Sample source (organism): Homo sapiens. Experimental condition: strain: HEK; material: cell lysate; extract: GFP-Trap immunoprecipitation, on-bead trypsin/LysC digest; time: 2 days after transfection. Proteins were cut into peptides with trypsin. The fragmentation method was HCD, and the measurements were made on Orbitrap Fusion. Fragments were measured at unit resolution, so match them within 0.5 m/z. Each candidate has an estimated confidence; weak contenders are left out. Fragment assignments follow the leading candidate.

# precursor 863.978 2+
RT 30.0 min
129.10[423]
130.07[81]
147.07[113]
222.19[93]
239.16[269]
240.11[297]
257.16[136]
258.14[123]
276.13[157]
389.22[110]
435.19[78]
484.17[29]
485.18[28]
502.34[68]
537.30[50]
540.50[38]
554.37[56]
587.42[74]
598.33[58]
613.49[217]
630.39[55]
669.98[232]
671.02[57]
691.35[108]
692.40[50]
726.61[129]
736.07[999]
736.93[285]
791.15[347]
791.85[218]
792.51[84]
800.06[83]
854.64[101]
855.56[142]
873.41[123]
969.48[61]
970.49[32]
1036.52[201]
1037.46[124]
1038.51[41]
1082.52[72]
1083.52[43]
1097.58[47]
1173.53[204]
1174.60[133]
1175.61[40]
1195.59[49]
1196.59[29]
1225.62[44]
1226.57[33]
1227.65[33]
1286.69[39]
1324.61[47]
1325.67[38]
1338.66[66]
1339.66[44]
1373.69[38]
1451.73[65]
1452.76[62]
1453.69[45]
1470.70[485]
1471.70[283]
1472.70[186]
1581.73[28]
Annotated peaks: y1-H2O at 129.10, y1 at 147.07, b2-H2O at 239.16, b2-NH3 at 240.11, b2 at 257.16, y2 at 276.13, y3 at 389.22, y4 at 502.34, b5-NH3 at 537.30, b5 at 554.37, y10 2+ at 587.42, b11 2+ at 613.49, y5 at 630.39, b12 2+ at 669.98, b6 at 691.35, b6 iso1 at 692.40, b13 2+ at 726.61, y13 2+ at 736.07, b14 2+ or y14-H2O 2+ at 791.15, y14 2+ at 800.06, y8 at 873.41, y9 at 1036.52, y9 iso1 at 1037.46, b10 at 1097.58, y10 at 1173.53, y10 iso1 at 1174.60, b11 at 1225.62, b11 iso1 at 1226.57, y11 at 1286.69, b12 at 1338.66, b12 iso1 at 1339.66, y12 at 1373.69, b13 at 1451.73, y13 at 1470.70, y13 iso1 at 1471.70, y14-NH3 at 1581.73
Interpretation: KQPSLHYTAAQLLEK - 99%
Modifications: none
Monoisotopic mass: 1725.9414 Da
Share of listed intensity explained: 73%
Bond coverage: 12 of 14
Protein match: Ras GTPase-activating-like protein IQGAP3 (IQGAP3, Q86VI3)
Residues: 1531-1545
Stretches of unproven order: T8-A10